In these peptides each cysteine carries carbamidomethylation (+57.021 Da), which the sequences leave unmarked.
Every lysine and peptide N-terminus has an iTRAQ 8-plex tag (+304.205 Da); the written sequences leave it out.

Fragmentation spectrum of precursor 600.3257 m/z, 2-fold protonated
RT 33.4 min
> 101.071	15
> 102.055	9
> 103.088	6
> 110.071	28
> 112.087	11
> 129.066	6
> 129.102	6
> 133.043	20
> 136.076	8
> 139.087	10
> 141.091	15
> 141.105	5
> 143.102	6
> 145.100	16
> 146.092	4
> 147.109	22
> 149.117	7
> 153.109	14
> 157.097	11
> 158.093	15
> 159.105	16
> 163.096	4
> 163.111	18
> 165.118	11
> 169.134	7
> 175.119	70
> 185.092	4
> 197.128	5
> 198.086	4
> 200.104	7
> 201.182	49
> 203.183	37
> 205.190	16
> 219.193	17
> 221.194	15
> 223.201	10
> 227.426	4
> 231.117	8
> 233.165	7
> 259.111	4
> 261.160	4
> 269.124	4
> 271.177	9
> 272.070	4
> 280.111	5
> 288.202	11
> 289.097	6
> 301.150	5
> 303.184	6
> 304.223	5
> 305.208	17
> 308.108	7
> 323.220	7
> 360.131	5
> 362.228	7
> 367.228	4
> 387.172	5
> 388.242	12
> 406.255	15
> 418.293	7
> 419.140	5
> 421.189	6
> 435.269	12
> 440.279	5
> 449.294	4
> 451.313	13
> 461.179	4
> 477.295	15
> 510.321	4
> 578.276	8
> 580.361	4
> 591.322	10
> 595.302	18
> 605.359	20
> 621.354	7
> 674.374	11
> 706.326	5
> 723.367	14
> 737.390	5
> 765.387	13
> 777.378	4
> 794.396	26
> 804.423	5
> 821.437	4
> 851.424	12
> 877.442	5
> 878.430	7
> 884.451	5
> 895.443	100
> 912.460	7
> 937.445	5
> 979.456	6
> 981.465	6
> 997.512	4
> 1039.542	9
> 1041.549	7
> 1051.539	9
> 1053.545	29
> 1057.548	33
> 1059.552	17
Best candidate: TAQCFLR (prob. 0.99)
Modifications: only the fixed ones
Calculated monoisotopic mass: 1198.6435 Da
Mass error: -5.6 ppm
Intensity explained: 37%
Cleavages seen: 6 of 6
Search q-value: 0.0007
Precursor neutral mass: 1198.637 Da
Fragment matches: imm(Q) at 101.071 | imm(R-17) at 112.087 | imm(C(cam)) at 133.043 | y1-17 at 158.093 | y1 at 175.119 | y2-17 at 271.177 | y2 at 288.202 | internal-AQC at 360.131 | b1 at 406.255 | internal-CFL at 421.189 | y3 at 435.269 | a2 at 449.294 | b2 at 477.295 | y4-17 at 578.276 | precursor-18^2 at 591.322 | y4 at 595.302 | b3 at 605.359 | y5-17 at 706.326 | y5 at 723.367 | a4 at 737.390 | b4 at 765.387 | y6-17 at 777.378 | y6 at 794.396 | b5-17 at 895.443 | b5 at 912.460

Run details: The sample originates from Capra hircus. Conditions of this sample: strain: Anhui white goat; material: ovary; itraq mix: prepubertal and pubertal ovaries. Protease used: trypsin. Note that the instrument was Q Exactive HF.